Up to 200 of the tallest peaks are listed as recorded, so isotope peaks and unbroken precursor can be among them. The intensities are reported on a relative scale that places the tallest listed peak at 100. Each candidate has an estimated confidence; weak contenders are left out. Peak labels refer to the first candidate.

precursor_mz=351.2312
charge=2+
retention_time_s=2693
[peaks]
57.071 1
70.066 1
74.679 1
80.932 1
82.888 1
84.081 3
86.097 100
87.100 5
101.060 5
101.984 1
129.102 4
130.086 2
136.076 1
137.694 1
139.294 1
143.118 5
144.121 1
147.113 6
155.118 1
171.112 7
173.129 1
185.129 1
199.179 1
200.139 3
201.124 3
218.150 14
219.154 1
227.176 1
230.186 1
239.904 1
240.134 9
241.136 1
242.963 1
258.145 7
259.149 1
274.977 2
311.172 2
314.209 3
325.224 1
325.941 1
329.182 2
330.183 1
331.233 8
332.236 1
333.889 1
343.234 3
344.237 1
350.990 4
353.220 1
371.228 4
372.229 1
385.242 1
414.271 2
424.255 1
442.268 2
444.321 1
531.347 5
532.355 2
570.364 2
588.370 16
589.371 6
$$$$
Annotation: 147.113: y1 +K, 218.150: y2 +A, 331.233: y3 +I, 444.321: y4 +L, 531.347: y5 +S, 588.370: y6 +G, 171.112: b2 +LG, 258.145: b3 +S, 371.228: b4 +L, 129.102: y1-H2O, 130.086: y1-NH3, 200.139: y2-H2O, 201.124: y2-NH3, 314.209: y3-NH3, 570.364: y6-H2O, 240.134: b3-H2O, 353.220: b4-H2O, 143.118: a2, 343.234: a4, 185.129: internal IA, 199.179: internal LI-CO, 227.176: internal LI, 385.242: internal SLIA, 84.081: imm K-NH3, 86.097: imm L/I, 87.100: imm L/I isotope, 144.121: a2 isotope, 219.154: y2 isotope, 241.136: b3-H2O isotope, 259.149: b3 isotope, 332.236: y3 isotope, 344.237: a4 isotope, 372.229: b4 isotope, 532.355: y5 isotope, 589.371: y6 isotope
What it could be:
- LGSLIAK | 99%
PTMs: none
Chemical formula: C32H60N8O9
Protein: YsdC (BATR1942_12190, A0ABN3ZCD1)
Residues: 47-53
Species: Bacillus atrophaeus
Neutral mass: 700.448 Da
Residues whose order the peaks leave open: none

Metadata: This one is from Bacillus atrophaeus ATCC 9372. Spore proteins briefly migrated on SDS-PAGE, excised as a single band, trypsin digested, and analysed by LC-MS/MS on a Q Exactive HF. Recorded for this sample: strain: ATCC 9372; material: spores; extract: SDS-PAGE single band, trypsin digest. Proteolytic enzyme: trypsin. Instrument: Q Exactive HF.